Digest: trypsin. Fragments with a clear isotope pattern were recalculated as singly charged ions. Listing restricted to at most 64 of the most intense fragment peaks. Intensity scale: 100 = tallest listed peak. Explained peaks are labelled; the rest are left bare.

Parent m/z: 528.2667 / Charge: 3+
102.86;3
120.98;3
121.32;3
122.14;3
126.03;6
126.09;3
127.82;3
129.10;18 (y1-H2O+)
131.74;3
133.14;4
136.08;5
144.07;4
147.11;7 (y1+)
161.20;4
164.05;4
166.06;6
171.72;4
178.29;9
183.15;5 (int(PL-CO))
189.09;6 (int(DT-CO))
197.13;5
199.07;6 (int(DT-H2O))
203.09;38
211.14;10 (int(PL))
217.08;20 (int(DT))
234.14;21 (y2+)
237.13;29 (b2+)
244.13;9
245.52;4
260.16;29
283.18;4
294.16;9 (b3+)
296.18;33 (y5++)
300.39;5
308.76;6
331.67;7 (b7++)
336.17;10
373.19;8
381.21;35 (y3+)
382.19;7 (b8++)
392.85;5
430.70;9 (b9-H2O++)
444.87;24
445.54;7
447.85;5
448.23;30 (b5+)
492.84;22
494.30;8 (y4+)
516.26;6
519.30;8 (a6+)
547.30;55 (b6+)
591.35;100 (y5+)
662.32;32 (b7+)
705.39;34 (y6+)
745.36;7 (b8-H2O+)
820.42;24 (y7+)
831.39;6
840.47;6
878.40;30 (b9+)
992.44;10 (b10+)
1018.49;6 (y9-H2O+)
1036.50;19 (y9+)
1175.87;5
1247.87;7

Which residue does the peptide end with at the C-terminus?
K = lysine.

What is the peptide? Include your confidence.
VHGPGVDTDNPLFSK, 99%